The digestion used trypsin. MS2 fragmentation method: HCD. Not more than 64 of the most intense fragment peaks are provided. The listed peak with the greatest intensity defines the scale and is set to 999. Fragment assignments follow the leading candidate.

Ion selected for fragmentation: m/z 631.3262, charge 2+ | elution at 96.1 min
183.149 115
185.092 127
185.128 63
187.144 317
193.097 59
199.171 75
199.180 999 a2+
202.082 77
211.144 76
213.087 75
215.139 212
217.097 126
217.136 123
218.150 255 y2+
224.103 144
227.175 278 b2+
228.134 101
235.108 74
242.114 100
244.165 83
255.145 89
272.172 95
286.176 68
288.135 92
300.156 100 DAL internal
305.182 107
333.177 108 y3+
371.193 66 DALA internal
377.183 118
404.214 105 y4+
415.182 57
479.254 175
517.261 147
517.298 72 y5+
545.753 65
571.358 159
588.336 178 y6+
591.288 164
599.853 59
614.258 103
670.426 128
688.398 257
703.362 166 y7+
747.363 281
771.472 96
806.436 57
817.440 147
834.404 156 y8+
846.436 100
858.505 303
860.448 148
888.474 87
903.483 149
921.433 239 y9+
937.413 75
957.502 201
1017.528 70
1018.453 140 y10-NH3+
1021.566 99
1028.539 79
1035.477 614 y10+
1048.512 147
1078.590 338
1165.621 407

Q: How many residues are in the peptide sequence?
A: 12 residues long.

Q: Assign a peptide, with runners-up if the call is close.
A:
#1 IINSMDALADAK - very strong
Further peaks fit a co-eluting peptide: FSAPLGEVDATR/2 at m/z 631.82, with b2+ 235.108, y7+ 747.363, y8+ 860.448, y9+ 957.502, y10+ 1028.539